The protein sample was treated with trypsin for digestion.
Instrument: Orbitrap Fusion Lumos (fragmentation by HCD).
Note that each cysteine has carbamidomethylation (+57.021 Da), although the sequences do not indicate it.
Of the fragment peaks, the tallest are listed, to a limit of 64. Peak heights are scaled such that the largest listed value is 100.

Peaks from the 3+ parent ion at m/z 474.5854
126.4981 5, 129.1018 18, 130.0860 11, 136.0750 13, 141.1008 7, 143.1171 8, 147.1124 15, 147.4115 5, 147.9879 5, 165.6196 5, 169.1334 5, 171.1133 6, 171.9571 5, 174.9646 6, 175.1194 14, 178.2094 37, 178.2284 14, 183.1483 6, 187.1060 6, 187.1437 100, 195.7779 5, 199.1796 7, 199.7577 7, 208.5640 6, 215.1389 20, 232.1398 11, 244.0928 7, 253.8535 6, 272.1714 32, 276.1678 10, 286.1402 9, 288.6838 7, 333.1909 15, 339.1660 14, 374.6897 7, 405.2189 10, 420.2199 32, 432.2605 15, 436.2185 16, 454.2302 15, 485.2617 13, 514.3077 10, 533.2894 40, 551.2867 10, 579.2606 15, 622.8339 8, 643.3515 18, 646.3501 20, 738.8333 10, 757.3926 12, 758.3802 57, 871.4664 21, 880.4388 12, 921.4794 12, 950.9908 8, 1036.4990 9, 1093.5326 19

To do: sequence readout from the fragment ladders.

With m/z 474.5854 and charge 3+, the precursor has a neutral mass of 1420.734 Da.

We read the y series from the C-terminus, starting from water plus a proton (19.018):
y1 175.1194: +156.1016 = R
y2 272.1714: +97.0520 = P
y(n) 514.3077: +242.1363 = a gap that may be E + L/I, or K + N (this step gives no order)
y(n) 643.3515: +129.0438 = E
y(n) 758.3802: +115.0287 = D
y(n) 871.4664: +113.0862 = L/I
Last y ion to whole peptide (MH+): 550.28 = residues left unassigned

b ions read from the N-terminal end; the starting point is a proton (1.007):
b2 244.0928: +243.0855 = a gap that may be D + Q, or E + N, or G + W (this step gives no order)
b4 454.2302: +210.1374 = a gap that may be L/I + P (this step gives no order)
b5 551.2867: +97.0565 = P

Together the steps give <gap 243.0855><gap 210.1374>PLDE<gap 242.1363>PR, with each open stretch written as its mass. Any L could be I.

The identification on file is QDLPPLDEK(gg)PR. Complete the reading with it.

243.0855: QD, 243.086 by calculation
210.1374: LP, 210.137 by calculation
242.1363: K(gg), 242.138 by calculation
Total: 1420.731 Da calculated, 1420.734 Da from the precursor.

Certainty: firm
Peak annotations: y1+ = 175.1194; b2+ = 244.0928; y2+ = 272.1714; b3-H2O+ = 339.1660; b4-H2O+ = 436.2185; b4+ = 454.2302; y3+ = 514.3077; y8++ = 533.2894; b5+ = 551.2867; y4+ = 643.3515; b6-H2O+ = 646.3501; y5+ = 758.3802; y6+ = 871.4664